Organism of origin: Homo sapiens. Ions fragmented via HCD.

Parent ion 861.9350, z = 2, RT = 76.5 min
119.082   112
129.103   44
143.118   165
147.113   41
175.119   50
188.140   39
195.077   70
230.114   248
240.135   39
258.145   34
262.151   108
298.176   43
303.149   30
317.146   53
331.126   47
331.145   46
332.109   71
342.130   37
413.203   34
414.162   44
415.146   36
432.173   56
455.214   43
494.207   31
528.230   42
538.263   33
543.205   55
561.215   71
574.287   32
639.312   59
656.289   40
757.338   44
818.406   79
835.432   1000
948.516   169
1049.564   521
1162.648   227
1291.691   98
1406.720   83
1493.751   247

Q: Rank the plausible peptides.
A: TQSN(deam)EITIPVTFESR
Confidence: very high, 99%
Alternatives: -

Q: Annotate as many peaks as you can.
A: 835.432 is y7, 1049.564 is y9, 230.114 is b2, 1493.751 is y13, 1162.648 is y10, 948.516 is y8, 262.151 is y2, 1291.691 is y11, 1406.720 is y12, 818.406 is y7-NH3, 561.215 is b5, 332.109 is internal SN(deam)E, 639.312 is y5, 432.173 is b4, 543.205 is b5-H2O, 317.146 is b3, 175.119 is y1, 331.126 is internal QSN(deam), 757.338 is b7-H2O, 414.162 is b4-H2O, 298.176 is internal PVT, 656.289 is b6-H2O, 415.146 is b4-NH3, 538.263 is y4, 574.287 is internal PVTFE

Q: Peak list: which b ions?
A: b2, b3, b4 and b5.

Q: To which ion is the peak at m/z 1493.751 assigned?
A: m/z 1493.751 is identified as y13, representing the last 13 residues (SNEITIPVTFESR), charge 1+.

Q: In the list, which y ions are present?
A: y1, y2, y4, y5, y7, y8, y9, y10, y11, y12 and y13.

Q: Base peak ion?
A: mz=835.432; ion=y7; description=the last 7 residues (PVTFESR), charge 1+